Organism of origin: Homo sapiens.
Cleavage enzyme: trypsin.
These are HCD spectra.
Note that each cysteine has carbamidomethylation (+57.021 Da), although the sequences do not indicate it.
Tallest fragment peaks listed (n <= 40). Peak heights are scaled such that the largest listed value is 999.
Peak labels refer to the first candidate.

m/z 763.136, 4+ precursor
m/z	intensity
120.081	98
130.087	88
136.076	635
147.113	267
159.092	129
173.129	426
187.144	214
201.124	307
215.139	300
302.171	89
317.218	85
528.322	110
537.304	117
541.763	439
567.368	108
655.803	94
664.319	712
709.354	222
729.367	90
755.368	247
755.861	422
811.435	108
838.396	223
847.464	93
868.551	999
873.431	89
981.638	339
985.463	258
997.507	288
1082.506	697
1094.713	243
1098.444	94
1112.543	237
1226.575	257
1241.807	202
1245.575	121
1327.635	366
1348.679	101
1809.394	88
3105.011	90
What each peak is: 1082.506 is y9, 136.076 is immonium Y, 541.763 is y9++, 147.113 is y1, 985.463 is y8, 838.396 is y7, 709.354 is y6, 159.092 is immonium W, 1245.575 is y10, 537.304 is y4, 120.081 is immonium F, 729.367 is b7, 130.087 is y1-NH3
Possible peptides:
  VDIWSAGVTLYNITTGLYPFEGDNIYK - very likely
Modified residues: none
Theoretical neutral mass: 3048.5121 Da
Explained intensity: 34%
Cleavages seen: 8 of 26
Protein's organism: Homo sapiens
Order not fixed by the main ion series: V1-G7, V8-L17, G22-D23, N24-Y26